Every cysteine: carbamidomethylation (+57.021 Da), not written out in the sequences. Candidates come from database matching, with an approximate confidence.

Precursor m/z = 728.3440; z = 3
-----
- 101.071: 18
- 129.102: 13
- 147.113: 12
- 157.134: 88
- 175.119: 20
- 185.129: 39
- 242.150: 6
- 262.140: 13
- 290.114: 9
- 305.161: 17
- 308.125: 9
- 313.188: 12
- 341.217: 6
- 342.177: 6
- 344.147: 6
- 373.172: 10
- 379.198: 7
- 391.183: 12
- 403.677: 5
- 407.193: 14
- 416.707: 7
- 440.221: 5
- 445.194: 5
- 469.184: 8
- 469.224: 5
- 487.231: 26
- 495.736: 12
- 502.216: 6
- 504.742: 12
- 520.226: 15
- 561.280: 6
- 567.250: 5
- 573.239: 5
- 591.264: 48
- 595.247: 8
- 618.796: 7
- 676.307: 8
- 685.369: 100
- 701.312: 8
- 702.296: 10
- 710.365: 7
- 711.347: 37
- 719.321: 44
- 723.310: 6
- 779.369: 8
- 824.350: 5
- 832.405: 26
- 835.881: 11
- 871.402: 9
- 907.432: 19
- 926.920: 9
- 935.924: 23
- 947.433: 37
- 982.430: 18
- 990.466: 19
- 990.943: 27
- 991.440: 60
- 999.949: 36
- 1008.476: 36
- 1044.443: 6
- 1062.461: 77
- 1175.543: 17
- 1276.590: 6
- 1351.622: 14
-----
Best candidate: ALQEAHQ(+0.98)QTLDDLQAEEDK (prob. 0.95)
PTMs: deamidation on Q7; Bonds covered: 16 of 18; Stretches of unproven order: A1-L2, H6-Q7
Peak annotations:
- 157.134: a2
- 1062.461: y9
- 991.440: b9-NH3
- 591.264: y5
- 719.321: y6
- 185.129: b2
- 947.433: y8
- 999.949: y17(2+)
- 1008.476: b9
- 990.943: y17-H2O(2+)
- 832.405: y7
- 935.924: y16(2+)
- 907.432: b8
- 990.466: b9-H2O
- 101.071: immonium Q
- 1175.543: y10
- 520.226: y4
- 1351.622: b12
- 262.140: y2
- 129.102: y1-H2O
- 147.113: y1
- 391.183: y3
- 313.188: b3
- 504.742: b9(2+)
- 495.736: b9-H2O(2+)
- 835.881: y14(2+)
- 702.296: y6-NH3
- 373.172: y3-H2O
- 926.920: y16-H2O(2+)
- 871.402: y15(2+)
- 676.307: b12(2+)
- 779.369: b7
- 701.312: y6-H2O
- 618.796: b11(2+)
- 416.707: y7(2+)
- 561.280: b10(2+)
- 344.147: int(LDD)
- 1276.590: y11
- 242.150: int(LQ)
- 1044.443: y9-H2O
- 502.216: y4-H2O
- 445.194: int(TLDD)

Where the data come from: Material from Homo sapiens was analysed. Conditions of this sample: clinical group: histologically normal; time: adult; material: esophagus; extract: basic reversed-phase peptide fractionation; method: basic reversed-phase fractionation, LTQ Orbitrap Velos; fraction: 04. Protease for the digest: trypsin. The data were collected using HCD fragmentation.